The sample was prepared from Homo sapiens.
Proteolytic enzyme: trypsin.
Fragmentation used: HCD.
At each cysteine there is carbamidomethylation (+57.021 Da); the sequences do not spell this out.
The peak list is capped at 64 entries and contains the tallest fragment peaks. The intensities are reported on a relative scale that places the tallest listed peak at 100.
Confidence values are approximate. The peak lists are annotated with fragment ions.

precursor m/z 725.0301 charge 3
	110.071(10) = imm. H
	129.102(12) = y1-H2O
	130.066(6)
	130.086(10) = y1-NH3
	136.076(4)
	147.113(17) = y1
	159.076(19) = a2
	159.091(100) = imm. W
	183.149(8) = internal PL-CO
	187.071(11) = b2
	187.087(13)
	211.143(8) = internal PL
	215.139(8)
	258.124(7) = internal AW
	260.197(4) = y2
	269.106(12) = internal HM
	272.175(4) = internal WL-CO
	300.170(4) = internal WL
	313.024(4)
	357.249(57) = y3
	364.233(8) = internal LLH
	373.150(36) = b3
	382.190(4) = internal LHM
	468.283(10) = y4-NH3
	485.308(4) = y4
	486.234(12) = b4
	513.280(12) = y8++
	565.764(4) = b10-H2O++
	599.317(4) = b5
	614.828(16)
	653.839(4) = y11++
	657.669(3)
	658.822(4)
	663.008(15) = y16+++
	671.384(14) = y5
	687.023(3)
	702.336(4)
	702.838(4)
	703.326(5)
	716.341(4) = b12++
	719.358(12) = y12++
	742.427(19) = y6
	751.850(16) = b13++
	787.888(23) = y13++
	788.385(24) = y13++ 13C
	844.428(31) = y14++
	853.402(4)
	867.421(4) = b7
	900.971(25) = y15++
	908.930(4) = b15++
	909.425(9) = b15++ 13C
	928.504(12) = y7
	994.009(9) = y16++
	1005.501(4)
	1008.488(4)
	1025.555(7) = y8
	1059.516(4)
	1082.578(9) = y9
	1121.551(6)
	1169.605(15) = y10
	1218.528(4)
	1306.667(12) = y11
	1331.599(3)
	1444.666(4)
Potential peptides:
1) DAWLLHMHSGPWAWQPLK [very strong, 99%]
Molecular formula: C104H145N27O23S; From protein: F-box only protein 42 (FBXO42, Q6P3S6); Protein positions: 311-328; Organism: Homo sapiens; Precursor neutral mass: 2172.068 Da; Residues the ladder does not order: D1-A2